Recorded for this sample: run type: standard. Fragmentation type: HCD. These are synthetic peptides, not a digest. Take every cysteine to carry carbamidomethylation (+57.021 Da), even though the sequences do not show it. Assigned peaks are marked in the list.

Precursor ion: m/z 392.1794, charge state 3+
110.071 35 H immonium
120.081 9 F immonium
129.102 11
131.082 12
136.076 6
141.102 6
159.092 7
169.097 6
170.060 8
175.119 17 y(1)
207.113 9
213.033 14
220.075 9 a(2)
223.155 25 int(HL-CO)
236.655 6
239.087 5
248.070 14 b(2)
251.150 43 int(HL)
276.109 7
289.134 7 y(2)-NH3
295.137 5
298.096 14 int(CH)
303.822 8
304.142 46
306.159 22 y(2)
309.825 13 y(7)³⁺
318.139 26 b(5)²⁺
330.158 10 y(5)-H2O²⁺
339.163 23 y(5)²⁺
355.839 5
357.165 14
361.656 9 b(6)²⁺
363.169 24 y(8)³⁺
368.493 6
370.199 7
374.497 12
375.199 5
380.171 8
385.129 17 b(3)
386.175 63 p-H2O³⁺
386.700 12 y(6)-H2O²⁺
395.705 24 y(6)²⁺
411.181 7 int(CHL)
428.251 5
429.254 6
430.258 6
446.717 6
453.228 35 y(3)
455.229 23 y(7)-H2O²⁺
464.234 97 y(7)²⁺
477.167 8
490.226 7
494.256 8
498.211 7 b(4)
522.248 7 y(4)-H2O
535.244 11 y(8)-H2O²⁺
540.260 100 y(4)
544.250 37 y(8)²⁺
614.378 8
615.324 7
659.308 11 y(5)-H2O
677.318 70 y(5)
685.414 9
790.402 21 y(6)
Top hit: SCHLHSFMR - 99%
Modified residues: only the fixed ones
Elemental formula: C49H75N17O13S2
Monoisotopic mass: 1173.5172 Da
Precursor mass error: -0.7 ppm
Matched intensity: 75%
Bonds covered: 8 of 8